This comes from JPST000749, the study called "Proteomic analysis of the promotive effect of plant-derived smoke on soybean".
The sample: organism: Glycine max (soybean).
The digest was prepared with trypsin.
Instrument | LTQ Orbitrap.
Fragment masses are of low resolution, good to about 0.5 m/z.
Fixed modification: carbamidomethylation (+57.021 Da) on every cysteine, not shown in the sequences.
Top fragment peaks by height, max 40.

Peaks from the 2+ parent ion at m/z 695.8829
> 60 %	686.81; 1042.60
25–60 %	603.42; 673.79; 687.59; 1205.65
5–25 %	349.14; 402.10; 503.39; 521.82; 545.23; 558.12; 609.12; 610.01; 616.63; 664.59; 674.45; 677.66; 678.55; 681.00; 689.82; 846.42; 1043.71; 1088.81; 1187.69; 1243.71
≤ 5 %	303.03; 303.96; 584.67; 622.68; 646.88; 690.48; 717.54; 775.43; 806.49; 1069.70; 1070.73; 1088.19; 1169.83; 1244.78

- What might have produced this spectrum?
  GQYPVETISIVGK (prob. 99%)

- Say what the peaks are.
  303.03 y3 +VGK, 503.39 y5 +SI, 717.54 y7 +TI, 846.42 y8 +E, 1042.60 y10 +PV, 521.82 y10++, 1205.65 y11 +Y, 603.42 y11++, 349.14 b3 +GQY, 545.23 b5 +PV, 674.45 b6 +E, 775.43 b7 +T, 1187.69 b11, 1070.73 b10-H2O, 686.81 p-H2O++, 1043.71 y10 M+1

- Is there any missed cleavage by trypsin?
  None were missed.

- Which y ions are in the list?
  y3, y5, y7, y8, y10 and y11.

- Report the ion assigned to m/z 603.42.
  m/z 603.42 is due to y11++, that is, the last 11 residues (YPVETISIVGK), charge 2+.